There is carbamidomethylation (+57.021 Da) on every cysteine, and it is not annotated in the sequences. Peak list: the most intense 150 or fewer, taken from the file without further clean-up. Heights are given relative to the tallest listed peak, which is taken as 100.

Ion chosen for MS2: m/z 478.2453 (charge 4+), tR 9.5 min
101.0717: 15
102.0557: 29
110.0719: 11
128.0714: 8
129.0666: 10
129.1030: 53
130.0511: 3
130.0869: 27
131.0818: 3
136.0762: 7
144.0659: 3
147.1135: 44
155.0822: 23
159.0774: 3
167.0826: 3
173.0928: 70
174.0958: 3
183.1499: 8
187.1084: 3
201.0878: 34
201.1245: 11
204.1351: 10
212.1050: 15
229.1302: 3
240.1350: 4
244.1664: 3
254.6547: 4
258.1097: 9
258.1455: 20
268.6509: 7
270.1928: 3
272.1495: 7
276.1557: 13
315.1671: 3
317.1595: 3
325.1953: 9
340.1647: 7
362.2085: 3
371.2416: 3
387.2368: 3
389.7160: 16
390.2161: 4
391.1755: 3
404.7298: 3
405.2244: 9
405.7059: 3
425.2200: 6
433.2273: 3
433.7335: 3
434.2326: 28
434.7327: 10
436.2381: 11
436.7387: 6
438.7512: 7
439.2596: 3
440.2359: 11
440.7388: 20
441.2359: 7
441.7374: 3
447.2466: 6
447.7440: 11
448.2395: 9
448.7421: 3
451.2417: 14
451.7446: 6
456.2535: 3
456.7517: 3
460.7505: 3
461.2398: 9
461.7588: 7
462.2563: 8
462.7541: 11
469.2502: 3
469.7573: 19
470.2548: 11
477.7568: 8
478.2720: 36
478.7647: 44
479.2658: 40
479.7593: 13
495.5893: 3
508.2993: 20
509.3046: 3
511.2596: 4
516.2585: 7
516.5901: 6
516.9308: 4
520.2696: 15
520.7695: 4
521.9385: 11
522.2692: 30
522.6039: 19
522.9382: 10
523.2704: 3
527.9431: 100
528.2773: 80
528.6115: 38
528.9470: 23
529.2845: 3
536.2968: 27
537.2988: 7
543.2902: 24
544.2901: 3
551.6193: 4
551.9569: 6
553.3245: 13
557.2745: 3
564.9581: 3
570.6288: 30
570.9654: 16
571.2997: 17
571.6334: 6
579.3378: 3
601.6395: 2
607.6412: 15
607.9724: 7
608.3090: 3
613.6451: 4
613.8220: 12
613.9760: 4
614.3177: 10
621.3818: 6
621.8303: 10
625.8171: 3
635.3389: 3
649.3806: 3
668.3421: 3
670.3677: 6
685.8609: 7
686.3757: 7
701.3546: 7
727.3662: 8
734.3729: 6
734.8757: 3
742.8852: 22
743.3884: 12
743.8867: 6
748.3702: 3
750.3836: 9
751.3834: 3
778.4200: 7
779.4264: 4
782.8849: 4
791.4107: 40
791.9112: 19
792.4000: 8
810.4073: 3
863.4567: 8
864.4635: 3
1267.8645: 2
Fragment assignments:
  147.11 y1
  204.14 y2
  543.29 y5
  272.15 y5^2+
  701.35 y7
  621.83 y12^2+
  685.86 y13^2+
  742.89 y14^2+
  495.59 y14^3+
  791.41 y15^2+
  527.94 y15^3+
  551.62 y16^3+
  570.63 y17^3+
  613.65 y18^3+
  201.09 b2
  258.11 b3
  129.10 y1-H2O
  130.09 y1-NH3
  187.11 y2-NH3
  315.17 y3-NH3
  734.37 y14-NH3^2+
  173.09 a2
  340.16 int PNQ
  101.07 imm. Q
  102.06 imm. E
  174.10 a2 isotope
  528.28 y15^3+ isotope
  528.61 y15^3+ 2nd isotope
  528.95 y15^3+ 3rd isotope
  544.29 y5 isotope
  551.96 y16^3+ isotope
  570.97 y17^3+ isotope
  571.30 y17^3+ 2nd isotope
  571.63 y17^3+ 3rd isotope
  613.98 y18^3+ isotope
  734.88 y14-NH3^2+ isotope
  743.39 y14^2+ isotope
  743.89 y14^2+ 2nd isotope
  791.91 y15^2+ isotope
Peptide call: AEGAPNQGRKAEGTPNQGK (0.99)
PTMs: none
Formula: C77H128N28O29
Calculated monoisotopic mass: 1908.9402 Da
Mass error: +6.2 ppm
Bonds covered: 11 of 18
Source protein: Ribosome-binding protein 1 (RRBP1, Q9P2E9)
Protein's organism: Homo sapiens
Observed mass: 1908.952 Da
Residues the ladder does not order: G8-E12, G13-T14, P15-Q17

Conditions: The sample analysed here came from Homo sapiens. Conditions of this sample: method: Q Exactive, LC-MS/MS. Proteins were digested with trypsin. For these spectra the fragmentation method was HCD.